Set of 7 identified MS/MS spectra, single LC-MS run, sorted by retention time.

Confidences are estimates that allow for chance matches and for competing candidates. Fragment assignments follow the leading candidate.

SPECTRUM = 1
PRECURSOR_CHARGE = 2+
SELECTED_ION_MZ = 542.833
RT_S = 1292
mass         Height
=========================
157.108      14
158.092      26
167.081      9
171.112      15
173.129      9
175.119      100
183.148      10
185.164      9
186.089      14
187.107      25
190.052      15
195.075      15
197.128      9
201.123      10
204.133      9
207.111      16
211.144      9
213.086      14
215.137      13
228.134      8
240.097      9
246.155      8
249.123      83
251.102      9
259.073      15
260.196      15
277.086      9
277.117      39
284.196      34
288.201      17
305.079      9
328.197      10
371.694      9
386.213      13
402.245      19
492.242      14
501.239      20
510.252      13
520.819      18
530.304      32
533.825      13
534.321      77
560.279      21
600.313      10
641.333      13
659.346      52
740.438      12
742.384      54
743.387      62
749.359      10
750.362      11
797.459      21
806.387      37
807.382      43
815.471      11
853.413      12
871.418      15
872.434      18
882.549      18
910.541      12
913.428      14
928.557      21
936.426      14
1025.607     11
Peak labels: 175.119 is y1 +R, 288.201 is y2 +L, 815.471 is y8, 928.557 is y9 +L, 740.438 is b7, 797.459 is b8 +G, 910.541 is b9 +L, 157.108 is y1-H2O, 158.092 is y1-NH3, 328.197 is y3-NH3, 882.549 is a9, 533.825 is precursor-H2O++, 534.321 is precursor-NH3++
Ranked matches:
1. RLTVQAAGLR: 99%
Share of listed intensity explained: 27%; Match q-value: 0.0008; Neutral mass: 1083.651 Da

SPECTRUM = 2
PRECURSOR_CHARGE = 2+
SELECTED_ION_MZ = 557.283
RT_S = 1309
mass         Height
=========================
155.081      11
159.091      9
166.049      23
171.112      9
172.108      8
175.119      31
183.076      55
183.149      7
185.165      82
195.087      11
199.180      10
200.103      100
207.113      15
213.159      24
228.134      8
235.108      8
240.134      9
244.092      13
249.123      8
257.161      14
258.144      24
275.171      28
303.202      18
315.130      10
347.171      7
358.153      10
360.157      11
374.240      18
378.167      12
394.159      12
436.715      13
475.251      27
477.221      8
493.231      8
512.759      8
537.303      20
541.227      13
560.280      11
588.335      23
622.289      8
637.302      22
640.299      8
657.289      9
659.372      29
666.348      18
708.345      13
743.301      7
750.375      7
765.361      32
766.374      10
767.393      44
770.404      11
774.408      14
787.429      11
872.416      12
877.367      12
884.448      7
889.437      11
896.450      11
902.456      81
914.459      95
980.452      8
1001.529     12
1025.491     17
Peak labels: 275.171 is y2 +QK, 374.240 is y3 +V, 537.303 is y4 +Y, 666.348 is y5 +E, 767.393 is y6 +T, 914.459 is y7 +F, 200.103 is b2 +AQ, 347.171 is b3 +F, 257.161 is y2-H2O, 258.144 is y2-NH3, 896.450 is y7-H2O, 1025.491 is y8-NH3, 512.759 is y8-H2O++, 183.076 is b2-NH3, 172.108 is a2, 360.157 is internal-FTE-H2O, 378.167 is internal-FTE, 394.159 is internal-TEY, 493.231 is internal-TEYV, 541.227 is internal-FTEY
Ranked matches:
1. AQFTEYVQK: 99%
Share of listed intensity explained: 42%; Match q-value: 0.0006; Neutral mass: 1112.551 Da

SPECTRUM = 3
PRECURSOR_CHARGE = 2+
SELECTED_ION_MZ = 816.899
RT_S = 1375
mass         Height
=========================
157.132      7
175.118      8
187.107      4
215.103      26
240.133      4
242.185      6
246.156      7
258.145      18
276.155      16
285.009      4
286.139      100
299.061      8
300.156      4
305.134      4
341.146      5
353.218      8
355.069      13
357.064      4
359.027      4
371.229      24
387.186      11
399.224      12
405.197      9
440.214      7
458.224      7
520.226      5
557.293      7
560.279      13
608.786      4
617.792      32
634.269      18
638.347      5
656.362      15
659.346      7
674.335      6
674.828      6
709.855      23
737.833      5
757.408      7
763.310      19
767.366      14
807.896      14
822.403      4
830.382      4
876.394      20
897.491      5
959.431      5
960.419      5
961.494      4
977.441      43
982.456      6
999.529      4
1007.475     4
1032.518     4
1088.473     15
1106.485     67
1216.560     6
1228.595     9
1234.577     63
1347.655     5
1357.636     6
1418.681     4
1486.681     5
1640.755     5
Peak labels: 276.155 is y2 +EK, 405.197 is y3 +E, 520.226 is y4 +D, 634.269 is y5 +N, 763.310 is y6 +E, 876.394 is y7 +L, 977.441 is y8 +T, 1106.485 is y9 +E, 1234.577 is y10 +K, 617.792 is y10++, 1347.655 is y11 +I, 674.335 is y11++, 709.855 is y12++ +A, 767.366 is y13++ +D, 215.103 is b2 +VD, 286.139 is b3 +A, 399.224 is b4 +I, 656.362 is b6 +KE, 757.408 is b7 +T, 999.529 is b9 +LE, 557.293 is b10++ +N, 1228.595 is b11 +D, 1357.636 is b12 +E, 1486.681 is b13 +E, 387.186 is y3-H2O, 959.431 is y8-H2O, 960.419 is y8-NH3, 1088.473 is y9-H2O, 1216.560 is y10-H2O, 608.786 is y10-H2O++, 638.347 is b6-H2O, 187.107 is a2, 258.145 is a3, 371.229 is a4, 807.896 is precursor-H2O++, 242.185 is internal-IK, 300.156 is internal-DAI, 458.224 is internal-TLEN
Ranked matches:
1. VDAIKETLENDEEK: 99%
Share of listed intensity explained: 81%; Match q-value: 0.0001; Neutral mass: 1631.783 Da

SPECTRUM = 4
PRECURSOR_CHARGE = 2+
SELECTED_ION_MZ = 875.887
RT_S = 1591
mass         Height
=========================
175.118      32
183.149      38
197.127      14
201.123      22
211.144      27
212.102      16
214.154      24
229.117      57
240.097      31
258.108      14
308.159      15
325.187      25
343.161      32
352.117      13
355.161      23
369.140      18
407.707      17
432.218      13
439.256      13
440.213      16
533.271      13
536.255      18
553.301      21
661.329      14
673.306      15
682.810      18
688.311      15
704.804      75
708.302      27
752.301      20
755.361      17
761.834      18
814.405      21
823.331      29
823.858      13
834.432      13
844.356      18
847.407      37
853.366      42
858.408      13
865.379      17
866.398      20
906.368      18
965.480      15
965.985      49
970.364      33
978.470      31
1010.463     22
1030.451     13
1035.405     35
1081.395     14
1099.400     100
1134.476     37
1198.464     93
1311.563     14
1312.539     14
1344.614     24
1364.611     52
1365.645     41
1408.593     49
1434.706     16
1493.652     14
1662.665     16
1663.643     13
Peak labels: 175.118 is y1 +R, 536.255 is y4 +EMT, 708.302 is y6 +GD, 823.331 is y7 +D, 970.364 is y8 +M(+15.99), 1099.400 is y9 +E, 1198.464 is y10 +V, 1311.563 is y11 +I, 1408.593 is y12 +P, 704.804 is y12++, 761.834 is y13++ +N, 229.117 is b2 +VE, 343.161 is b3 +N, 440.213 is b4 +P, 553.301 is b5 +I, 1035.405 is y9-CH4SO, 1081.395 is y9-H2O, 1134.476 is y10-CH4SO, 1344.614 is y12-CH4SO, 201.123 is a2, 325.187 is internal-NPI, 439.256 is internal-PIVE
Ranked matches:
1. VENPIVEM(+15.99)DGDEMTR: 99%
Share of listed intensity explained: 47%; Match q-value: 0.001; Neutral mass: 1749.759 Da

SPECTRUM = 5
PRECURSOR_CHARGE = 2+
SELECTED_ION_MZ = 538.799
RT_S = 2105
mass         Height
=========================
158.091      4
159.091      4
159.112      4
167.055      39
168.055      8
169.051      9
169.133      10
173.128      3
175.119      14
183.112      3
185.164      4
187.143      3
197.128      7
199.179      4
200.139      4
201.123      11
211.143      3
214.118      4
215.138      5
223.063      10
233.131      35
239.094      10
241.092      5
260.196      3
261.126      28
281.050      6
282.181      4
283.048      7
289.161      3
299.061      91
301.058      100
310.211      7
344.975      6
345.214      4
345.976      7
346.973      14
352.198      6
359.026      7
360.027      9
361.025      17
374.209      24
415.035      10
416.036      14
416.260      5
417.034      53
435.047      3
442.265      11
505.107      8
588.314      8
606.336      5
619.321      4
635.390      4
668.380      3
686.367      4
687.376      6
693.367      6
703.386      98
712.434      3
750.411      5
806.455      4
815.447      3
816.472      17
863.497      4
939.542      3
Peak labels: 175.119 is y1 +R, 289.161 is y3 +GG, 606.336 is y6 +GFI, 703.386 is y7 +P, 352.198 is y7++, 816.472 is y8 +I, 261.126 is b2 +M(+15.99)I, 374.209 is b3 +I, 158.091 is y1-NH3, 686.367 is y7-NH3, 197.128 is b2-CH4SO, 310.211 is b3-CH4SO, 233.131 is a2
Ranked matches:
1. M(+15.99)IIPGFIGGR: 99%
Share of listed intensity explained: 30%; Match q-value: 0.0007; Neutral mass: 1075.583 Da

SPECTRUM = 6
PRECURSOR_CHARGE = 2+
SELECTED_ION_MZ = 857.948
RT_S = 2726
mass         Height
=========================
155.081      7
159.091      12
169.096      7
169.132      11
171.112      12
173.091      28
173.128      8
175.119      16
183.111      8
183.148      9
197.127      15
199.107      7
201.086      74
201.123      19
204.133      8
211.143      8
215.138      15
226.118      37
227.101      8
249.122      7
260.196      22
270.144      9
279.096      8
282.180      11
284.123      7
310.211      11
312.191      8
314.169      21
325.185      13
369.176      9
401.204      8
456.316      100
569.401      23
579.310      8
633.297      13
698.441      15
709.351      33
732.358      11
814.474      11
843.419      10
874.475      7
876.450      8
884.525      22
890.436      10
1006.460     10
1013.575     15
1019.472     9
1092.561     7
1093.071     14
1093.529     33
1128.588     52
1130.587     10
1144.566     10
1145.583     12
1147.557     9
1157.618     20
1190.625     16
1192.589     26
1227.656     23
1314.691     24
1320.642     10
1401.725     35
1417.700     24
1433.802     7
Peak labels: 260.196 is y2 +LK, 456.316 is y4 +PV, 569.401 is y5 +L, 698.441 is y6 +E, 884.525 is y7 +W, 1013.575 is y8 +E, 1128.588 is y9 +D, 1227.656 is y10 +V, 1314.691 is y11 +S, 1401.725 is y12 +S, 201.086 is b2 +AE, 314.169 is b3 +I, 401.204 is b4 +S, 173.091 is a2, 169.132 is internal-PV-CO, 173.128 is internal-IS-CO, 183.111 is internal-IS-H2O, 183.148 is internal-LP-CO, 197.127 is internal-PV, 201.123 is internal-IS, 211.143 is internal-LP, 310.211 is internal-LPV, 159.091 is immonium W
Ranked matches:
1. AEISSVDEWELPVLK: 90%
2. AELSSVDEWELPVLK: 5%
These differ only by I and L, which have the same mass.
Share of listed intensity explained: 52%; Neutral mass: 1713.881 Da

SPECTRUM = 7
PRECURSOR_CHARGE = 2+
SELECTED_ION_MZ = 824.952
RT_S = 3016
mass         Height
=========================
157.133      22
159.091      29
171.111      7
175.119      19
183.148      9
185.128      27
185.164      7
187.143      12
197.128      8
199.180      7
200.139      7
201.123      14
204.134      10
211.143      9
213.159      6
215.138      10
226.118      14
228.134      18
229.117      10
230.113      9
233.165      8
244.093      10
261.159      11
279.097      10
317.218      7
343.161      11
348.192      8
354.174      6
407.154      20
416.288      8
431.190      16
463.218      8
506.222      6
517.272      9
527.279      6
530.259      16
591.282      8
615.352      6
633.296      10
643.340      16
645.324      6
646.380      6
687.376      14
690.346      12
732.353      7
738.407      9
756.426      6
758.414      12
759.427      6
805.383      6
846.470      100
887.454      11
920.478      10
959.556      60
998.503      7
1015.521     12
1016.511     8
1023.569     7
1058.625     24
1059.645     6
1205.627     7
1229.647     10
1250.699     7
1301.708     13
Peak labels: 204.134 is y2 +GK, 317.218 is y3 +L, 416.288 is y4 +V, 846.470 is y8, 959.556 is y9 +L, 1058.625 is y10 +V, 1301.708 is y12 +DQ, 185.128 is b2 +AL, 348.192 is b3 +Y, 463.218 is b4 +D, 591.282 is b5 +Q, 690.346 is b6 +V, 157.133 is a2, 343.161 is internal-DQV, 407.154 is internal-YDQ, 431.190 is internal-PAFD, 506.222 is internal-YDQV, 530.259 is internal-PAFDV, 643.340 is internal-PAFDVL
Ranked matches:
1. ALYDQVLPAFDVLGK: 99%
Share of listed intensity explained: 48%; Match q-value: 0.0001; From protein: Glyoxylate/succinic semialdehyde reductase 1 (LOC104217511, A0A1U7VVX0); Neutral mass: 1647.889 Da

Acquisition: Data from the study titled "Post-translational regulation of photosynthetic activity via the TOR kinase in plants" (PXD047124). The biological material was derived from Nicotiana benthamiana. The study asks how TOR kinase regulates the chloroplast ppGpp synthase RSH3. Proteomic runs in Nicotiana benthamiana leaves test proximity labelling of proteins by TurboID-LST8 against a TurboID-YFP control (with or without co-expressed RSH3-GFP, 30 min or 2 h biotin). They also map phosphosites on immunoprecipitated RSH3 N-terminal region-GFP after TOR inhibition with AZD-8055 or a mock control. Agroinfiltrated leaves; biotin-labelled proteins enriched on streptavidin beads, or GFP-fusions immunoprecipitated with anti-GFP nanobody beads; on-bead or S-trap trypsin digestion; C18 nanoLC, Q Exactive Plus positive mode, top-10 DDA. Sample conditions: material: leaf; treatment: biotin labelling; time: 2 h; extract: streptavidin enrichment of biotinylated proteins. The peptides come from proteins digested with trypsin. Acquired with HCD fragmentation.